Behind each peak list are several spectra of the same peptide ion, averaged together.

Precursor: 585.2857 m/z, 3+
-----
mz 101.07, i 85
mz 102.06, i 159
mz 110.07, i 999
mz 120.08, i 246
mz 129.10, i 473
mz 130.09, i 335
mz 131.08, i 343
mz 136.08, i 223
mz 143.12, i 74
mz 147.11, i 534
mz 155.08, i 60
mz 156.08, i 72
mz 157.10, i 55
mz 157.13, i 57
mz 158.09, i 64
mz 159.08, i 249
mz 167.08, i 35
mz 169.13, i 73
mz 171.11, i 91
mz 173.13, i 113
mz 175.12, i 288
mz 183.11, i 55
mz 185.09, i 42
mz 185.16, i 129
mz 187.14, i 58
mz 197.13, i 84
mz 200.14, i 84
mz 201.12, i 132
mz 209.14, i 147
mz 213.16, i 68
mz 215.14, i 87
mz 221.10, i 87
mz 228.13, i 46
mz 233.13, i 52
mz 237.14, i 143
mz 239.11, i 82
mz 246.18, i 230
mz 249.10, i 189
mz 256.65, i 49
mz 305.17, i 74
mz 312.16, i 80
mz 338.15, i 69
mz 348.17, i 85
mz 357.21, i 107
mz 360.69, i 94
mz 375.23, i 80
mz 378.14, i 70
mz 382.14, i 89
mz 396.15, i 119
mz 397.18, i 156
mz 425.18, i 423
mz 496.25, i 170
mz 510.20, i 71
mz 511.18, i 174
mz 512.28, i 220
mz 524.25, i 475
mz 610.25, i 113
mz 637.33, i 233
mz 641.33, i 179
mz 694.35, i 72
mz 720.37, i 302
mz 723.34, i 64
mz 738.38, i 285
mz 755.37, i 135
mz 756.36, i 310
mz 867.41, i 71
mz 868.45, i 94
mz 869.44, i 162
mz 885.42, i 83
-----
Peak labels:
147.11	y1 +K
246.18	y2 +V
375.23	y3 +E
512.28	y4 +H
256.65	y4^2
641.33	y5 +E
756.36	y6 +N[+0.9840]
869.44	y7 +L
159.08	b2 +SA
425.18	b4 +EH
524.25	b5 +V
637.33	b6 +L
738.38	b7 +T
885.42	b8 +M[+15.9949]
129.10	y1-H2O
130.09	y1-NH3
357.21	y3-H2O
312.16	y5-H2O^2
720.37	b7-H2O
360.69	b7-H2O^2
867.41	b8-H2O
131.08	a2
397.18	a4
496.25	a5
185.16	internal VL-CO
187.14	internal LT-CO
197.13	internal LT-H2O
209.14	internal HV-CO
213.16	internal VL
215.14	internal LT
237.14	internal HV
338.15	internal AEH
378.14	internal EHE-H2O
382.14	internal N[+0.9840]EH
396.15	internal EHE
511.18	internal N[+0.9840]EHE
102.06	imm. E
110.07	imm. H
Rank 1: SAEHVLTM[+15.9949]LN[+0.9840]EHEVK (99%)
Mods: oxidation on M8 and deamidation on N10; Theoretical neutral mass: 1752.8353 Da; Share of listed intensity explained: 73%; Cleavages seen: 12 of 14; Protein match: Glutamine synthetase (glnA, P0A9C5); Residues whose order the peaks leave open: S1-A2, E3-H4

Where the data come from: The sample under study is from Escherichia coli. Fragmentation = HCD.